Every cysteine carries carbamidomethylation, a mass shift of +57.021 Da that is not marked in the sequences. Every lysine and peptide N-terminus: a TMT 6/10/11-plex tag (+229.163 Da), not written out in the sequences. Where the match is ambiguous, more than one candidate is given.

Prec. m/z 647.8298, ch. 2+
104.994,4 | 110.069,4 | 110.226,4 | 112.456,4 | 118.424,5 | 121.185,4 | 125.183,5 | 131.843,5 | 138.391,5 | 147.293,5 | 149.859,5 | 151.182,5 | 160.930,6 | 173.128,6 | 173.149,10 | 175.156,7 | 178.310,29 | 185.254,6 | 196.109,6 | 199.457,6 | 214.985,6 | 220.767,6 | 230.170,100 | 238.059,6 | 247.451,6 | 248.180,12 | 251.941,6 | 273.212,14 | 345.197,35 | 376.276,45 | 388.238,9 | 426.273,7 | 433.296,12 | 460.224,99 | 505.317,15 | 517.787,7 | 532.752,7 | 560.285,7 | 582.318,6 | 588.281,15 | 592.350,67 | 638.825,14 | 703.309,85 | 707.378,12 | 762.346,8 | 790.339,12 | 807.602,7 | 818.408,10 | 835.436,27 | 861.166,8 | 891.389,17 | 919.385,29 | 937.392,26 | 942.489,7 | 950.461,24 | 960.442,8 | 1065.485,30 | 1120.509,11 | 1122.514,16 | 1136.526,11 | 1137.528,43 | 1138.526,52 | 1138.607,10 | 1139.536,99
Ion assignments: y(1) +K 376.28, y(2) +E 505.32, y(3) +S 592.35, y(4) +D 707.38, y(5) +Q 835.44, y(6) +D 950.46, b(1) +D 345.20, b(2) +D 460.22, b(3) +Q 588.28, b(4) +D 703.31, b(5) +S 790.34, b(6) +E 919.39, y(5)-NH3 818.41, a(3) 560.29, a(5) 762.35, a(6) 891.39, p-H2O^2 638.83, cleaved tag 230.17
Suggested sequence: DDQDSEK
P(correct): 0.99
Mods: only the fixed ones; Chemical formula: C47[13C]8H89N11[15N]2O22; Precursor error: -0.3 ppm; Explained intensity: 52%; Backbone bonds with an ion: 6 of 6; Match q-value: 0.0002; Organism: Mus musculus

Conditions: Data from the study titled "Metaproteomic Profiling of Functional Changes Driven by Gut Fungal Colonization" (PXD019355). The biological material was derived from Mus musculus. Sample conditions: material: jejunal tissue. Enzyme: trypsin. Instrument and fragmentation method: Orbitrap Fusion Lumos, HCD.